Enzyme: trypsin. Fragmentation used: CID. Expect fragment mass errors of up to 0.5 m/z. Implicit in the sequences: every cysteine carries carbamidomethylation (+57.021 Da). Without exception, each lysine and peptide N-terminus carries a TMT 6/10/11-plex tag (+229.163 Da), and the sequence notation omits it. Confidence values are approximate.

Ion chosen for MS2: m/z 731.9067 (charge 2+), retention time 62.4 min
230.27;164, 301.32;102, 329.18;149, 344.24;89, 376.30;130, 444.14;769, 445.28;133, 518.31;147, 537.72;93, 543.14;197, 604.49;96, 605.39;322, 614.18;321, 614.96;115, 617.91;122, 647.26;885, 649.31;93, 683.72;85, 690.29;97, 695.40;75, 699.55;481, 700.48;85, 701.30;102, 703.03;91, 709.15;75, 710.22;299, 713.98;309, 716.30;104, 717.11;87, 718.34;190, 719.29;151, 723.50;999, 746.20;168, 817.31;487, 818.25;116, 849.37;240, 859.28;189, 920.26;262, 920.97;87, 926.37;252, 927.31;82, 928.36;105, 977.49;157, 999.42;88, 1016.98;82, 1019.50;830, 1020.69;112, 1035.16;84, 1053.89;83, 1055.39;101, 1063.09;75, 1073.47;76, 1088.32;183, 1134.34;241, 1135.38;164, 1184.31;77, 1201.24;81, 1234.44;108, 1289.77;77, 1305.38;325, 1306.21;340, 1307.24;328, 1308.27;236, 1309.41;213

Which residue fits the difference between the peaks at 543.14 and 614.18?
Observed difference: 71.04. Matching residue: alanine (A). Residue mass: 71.04.

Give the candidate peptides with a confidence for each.
VDVAISTSAQSR (99%)

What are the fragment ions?
329.18 b1+; 444.14 b2+; 445.28 b2+ 13C; 543.14 b3+; 614.18 b4+; 709.15 b5-H2O+; 849.37 y8+; 920.26 y9+; 1019.50 y10+; 1020.69 y10+ 13C; 1055.39 b9-H2O+; 1073.47 b9+; 1134.34 y11+; 1135.38 y11+ 13C

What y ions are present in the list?
y8, y9, y10 and y11.

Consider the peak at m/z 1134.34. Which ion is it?
m/z 1134.34 is assigned as y11+, that is, the last 11 residues (DVAISTSAQSR), charge 1+.

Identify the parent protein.
COMM domain-containing protein 5 (Commd5, Q8R395, Mus musculus), residues 159 to 170.